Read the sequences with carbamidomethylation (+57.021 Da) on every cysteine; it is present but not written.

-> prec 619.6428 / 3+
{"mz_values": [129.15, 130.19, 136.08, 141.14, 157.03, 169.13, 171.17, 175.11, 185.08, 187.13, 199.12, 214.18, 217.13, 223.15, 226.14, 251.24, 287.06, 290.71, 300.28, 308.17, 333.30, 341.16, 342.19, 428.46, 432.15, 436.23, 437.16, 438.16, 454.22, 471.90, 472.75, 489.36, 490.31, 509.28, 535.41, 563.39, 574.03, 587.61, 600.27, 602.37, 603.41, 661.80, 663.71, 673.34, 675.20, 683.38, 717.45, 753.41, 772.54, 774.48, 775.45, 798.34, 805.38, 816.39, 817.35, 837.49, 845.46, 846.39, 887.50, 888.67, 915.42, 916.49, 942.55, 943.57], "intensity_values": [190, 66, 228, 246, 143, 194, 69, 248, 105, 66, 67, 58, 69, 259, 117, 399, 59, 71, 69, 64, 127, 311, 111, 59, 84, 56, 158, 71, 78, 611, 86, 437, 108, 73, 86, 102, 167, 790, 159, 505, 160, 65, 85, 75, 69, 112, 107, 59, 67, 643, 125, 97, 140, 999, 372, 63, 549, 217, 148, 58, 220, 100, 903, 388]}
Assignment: HIGEYTDVPAGDIGVGTR (very high)
Modifications: none
Elemental formula: C80H125N23O28
Bond coverage: 14 of 17
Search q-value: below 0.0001
Protein match: Glutamate dehydrogenase (MSMEI_5292, I7GFB9)
Position in protein: 158-175
Taxon: Mycolicibacterium smegmatis
Residues whose order the peaks leave open: H1-I2, T6-D7, G16-T17
Peak assignments:
imm(Y)	136.08
y1-H2O	157.03
y1	175.11
a2	223.15
b2	251.24
b3	308.17
y3	333.30
y4	432.15
b4	437.16
y10++	471.90
y5	489.36
y5 iso1	490.31
b5	600.27
y6	602.37
y6 iso1	603.41
a6	673.34
b6-H2O	683.38
y7	717.45
y8	774.48
b7-H2O	798.34
b7	816.39
b7 iso1	817.35
y9	845.46
y9 iso1	846.39
b8	915.42
b8 iso1	916.49
y10	942.55
y10 iso1	943.57

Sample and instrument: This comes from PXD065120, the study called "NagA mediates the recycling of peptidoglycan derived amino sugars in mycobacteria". Organism(s): Mycolicibacterium smegmatis. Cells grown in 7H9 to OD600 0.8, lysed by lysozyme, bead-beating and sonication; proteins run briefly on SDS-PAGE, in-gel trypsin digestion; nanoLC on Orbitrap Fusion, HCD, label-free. Sample details: material: whole cells; medium: Middlebrook 7H9; time: mid-exponential phase (OD600 0.8); genotype: nagA deletion mutant. The protease here was trypsin. Instrument of acquisition: Orbitrap Fusion. Fragments were measured at unit resolution, so match them within 0.5 m/z.